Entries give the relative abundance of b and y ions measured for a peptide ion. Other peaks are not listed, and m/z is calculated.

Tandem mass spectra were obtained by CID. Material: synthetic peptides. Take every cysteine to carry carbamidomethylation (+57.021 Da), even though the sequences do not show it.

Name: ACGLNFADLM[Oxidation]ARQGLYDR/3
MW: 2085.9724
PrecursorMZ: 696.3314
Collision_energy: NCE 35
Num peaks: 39
227.108 2 y3++
232.075 40 b2
289.096 33 b3
290.146 7 y2
312.161 2 y5++
376.190 3 y6++
402.181 33 b4
453.209 9 y3
454.241 9 y7++
489.759 20 y8++
516.224 21 b5
563.277 24 y9++
566.293 6 y4
619.819 91 y10++
623.315 11 y5
663.292 33 b6
668.810 29 b12++
677.333 81 y11++
712.851 232 y12++
732.840 5 b13++
734.329 11 b7
751.373 18 y6
761.350 4 b14++
786.385 192 y13++
817.893 6 b15++
843.407 417 y14++
849.356 22 b8
899.949 100 y15++
907.474 4 y7
928.460 999 y16++
956.938 20 b17++
962.440 3 b9
978.512 5 y8
1008.475 9 y17++
1109.475 2 b10
1125.547 1 y9
1180.513 2 b11
1238.631 1 y10
1353.658 1 y11

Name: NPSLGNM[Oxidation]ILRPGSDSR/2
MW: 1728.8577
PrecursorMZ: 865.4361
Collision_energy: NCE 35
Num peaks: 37
262.151 501 y2
299.135 5 b3
377.178 14 y3
412.219 9 b4
444.238 9 y8++
464.210 6 y4
469.241 14 b5
500.780 12 y9++
521.231 8 y5
574.298 23 y10++
583.283 13 b6
605.324 42 b11++
618.284 277 y6
631.320 13 y11++
659.830 15 y12++
677.351 23 b13++
716.372 33 y13++
730.319 15 b7
759.888 437 y14++
774.385 36 y7
778.380 30 b15++
808.415 62 y15++
843.403 49 b8
887.469 13 y8
956.487 19 b9
1000.553 25 y9
1112.588 152 b10
1147.589 8 y10
1209.641 9 b11
1261.632 2 y11
1266.662 6 b12
1318.653 7 y12
1353.694 15 b13
1431.737 1 y13
1468.721 999 b14
1518.769 1 y14
1555.753 25 b15

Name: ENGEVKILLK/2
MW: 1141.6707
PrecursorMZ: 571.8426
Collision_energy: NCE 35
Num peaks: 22
244.093 83 b2
260.197 184 y2
301.114 72 b3
329.164 81 b6++
357.268 74 y6++
373.281 267 y3
430.157 201 b4
442.248 89 b8++
450.300 330 y8++
486.365 666 y4
498.790 270 b9++
507.321 999 y9++
529.225 247 b5
614.460 382 y5
657.320 82 b6
713.528 545 y6
770.404 125 b7
842.571 134 y7
883.488 299 b8
899.592 468 y8
996.572 394 b9
1013.635 88 y9

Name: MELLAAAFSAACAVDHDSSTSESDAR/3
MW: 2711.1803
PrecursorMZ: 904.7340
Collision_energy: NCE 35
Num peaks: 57
261.090 24 b2
289.132 1 y5++
361.183 4 y3
374.174 127 b3
383.172 5 y7++
426.688 1 y8++
448.215 11 y4
470.204 6 y9++
487.258 55 b4
558.296 57 b5
577.258 14 y5
596.247 10 y11++
629.333 97 b6
653.761 26 y12++
664.290 25 y6
700.370 124 b7
703.295 54 y13++
738.813 44 y14++
765.337 28 y7
818.829 128 y15++
829.887 46 b16++
847.438 124 b8
852.369 25 y8
854.347 207 y16++
887.400 62 b17++
889.866 247 y17++
930.916 13 b18++
933.382 423 y18++
934.470 151 b9
939.401 34 y9
974.432 5 b19++
1005.507 45 b10
1006.916 763 y19++
1024.956 21 b20++
1042.435 706 y20++
1054.428 24 y10
1076.544 37 b11
1077.953 976 y21++
1113.472 999 y22++
1132.994 18 b22++
1170.014 434 y23++
1176.510 10 b23++
1226.556 465 y24++
1234.023 5 b24++
1236.575 20 b12
1269.542 7 b25++
1291.077 55 y25++
1306.514 5 y12
1307.612 14 b13
1405.583 1 y13
1406.681 6 b14
1476.620 1 y14
1521.708 3 b15
1636.650 1 y15
1707.688 1 y16
1773.793 1 b17
1947.858 1 b19

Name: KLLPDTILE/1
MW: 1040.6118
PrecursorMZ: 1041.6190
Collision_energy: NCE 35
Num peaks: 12
355.270 77 b3
374.229 2 y3
452.323 9 b4
475.276 8 y4
567.350 225 b5
590.303 9 y5
668.398 175 b6
687.356 672 y6
781.482 999 b7
800.440 269 y7
894.566 981 b8
913.524 44 y8

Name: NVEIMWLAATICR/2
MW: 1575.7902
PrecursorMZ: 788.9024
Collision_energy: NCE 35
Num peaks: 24
335.150 246 y2
343.161 102 b3
346.181 39 y6++
448.234 308 y3
456.245 120 b4
549.281 999 y4
561.283 64 y9++
587.286 208 b5
620.318 632 y5
682.347 272 y11++
691.356 755 y6
731.881 498 y12++
773.365 430 b6
804.440 272 y7
886.449 508 b7
957.486 448 b8
990.519 357 y8
1028.523 604 b9
1121.559 295 y9
1129.571 267 b10
1234.644 121 y10
1242.655 36 b11
1363.686 94 y11
1402.686 130 b12